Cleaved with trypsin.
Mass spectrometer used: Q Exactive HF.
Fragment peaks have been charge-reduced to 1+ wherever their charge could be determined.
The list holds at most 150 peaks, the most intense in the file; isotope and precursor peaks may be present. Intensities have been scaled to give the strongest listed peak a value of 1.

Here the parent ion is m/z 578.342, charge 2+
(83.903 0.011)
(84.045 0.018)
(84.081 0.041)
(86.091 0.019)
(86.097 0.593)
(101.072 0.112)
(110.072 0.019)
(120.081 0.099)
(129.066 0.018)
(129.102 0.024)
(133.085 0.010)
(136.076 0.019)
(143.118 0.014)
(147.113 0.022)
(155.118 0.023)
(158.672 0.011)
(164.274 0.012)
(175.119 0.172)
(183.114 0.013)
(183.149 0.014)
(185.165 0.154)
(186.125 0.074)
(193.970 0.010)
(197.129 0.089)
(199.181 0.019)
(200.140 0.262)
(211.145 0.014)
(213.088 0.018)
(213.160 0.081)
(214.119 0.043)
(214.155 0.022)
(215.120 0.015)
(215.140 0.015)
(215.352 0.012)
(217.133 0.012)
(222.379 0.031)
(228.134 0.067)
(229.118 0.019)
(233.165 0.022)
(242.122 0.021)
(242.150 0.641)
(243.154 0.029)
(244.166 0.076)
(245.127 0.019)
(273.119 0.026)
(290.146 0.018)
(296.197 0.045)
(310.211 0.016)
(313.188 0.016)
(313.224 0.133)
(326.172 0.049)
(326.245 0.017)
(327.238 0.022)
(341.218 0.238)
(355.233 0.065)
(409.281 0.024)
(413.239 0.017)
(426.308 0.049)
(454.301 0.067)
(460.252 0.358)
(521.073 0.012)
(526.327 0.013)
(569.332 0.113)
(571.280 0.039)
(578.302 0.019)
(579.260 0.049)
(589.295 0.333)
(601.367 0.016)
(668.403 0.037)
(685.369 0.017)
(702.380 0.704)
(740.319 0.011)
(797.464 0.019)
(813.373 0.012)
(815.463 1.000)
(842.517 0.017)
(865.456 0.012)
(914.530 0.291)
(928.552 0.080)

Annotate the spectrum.
175.12 y1 +R; 290.15 y2 +D; 460.25 y4 +GL; 589.30 y5 +E; 702.38 y6 +L; 815.46 y7 +I; 914.53 y8 +V; 129.07 b2 +GA; 242.15 b3 +L; 341.22 b4 +V; 454.30 b5 +I; 273.12 y2-NH3; 571.28 y5-H2O; 101.07 a2; 214.16 a3; 313.22 a4; 426.31 a5; 569.33 prec-H2O^2+; 185.17 internal LV-CO; 213.16 internal LV; 229.12 internal LD; 326.25 internal LVI; 413.24 internal ILEG; 84.05 immonium E-H2O; 86.10 immonium L/I; 243.15 b3 isotope

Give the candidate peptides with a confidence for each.
GALVILEGLDR (almost certain, 99%)

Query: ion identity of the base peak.
m/z 815.463 is y7: the last 7 residues (ILEGLDR), charge 1+.

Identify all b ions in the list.
b2, b3, b4 and b5.

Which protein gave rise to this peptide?
Thymidylate kinase (VDGE_04980, A0A444RT69), residues 53 to 63 (other genes whose proteins hold it: 1).

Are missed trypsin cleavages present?
No missed cleavages.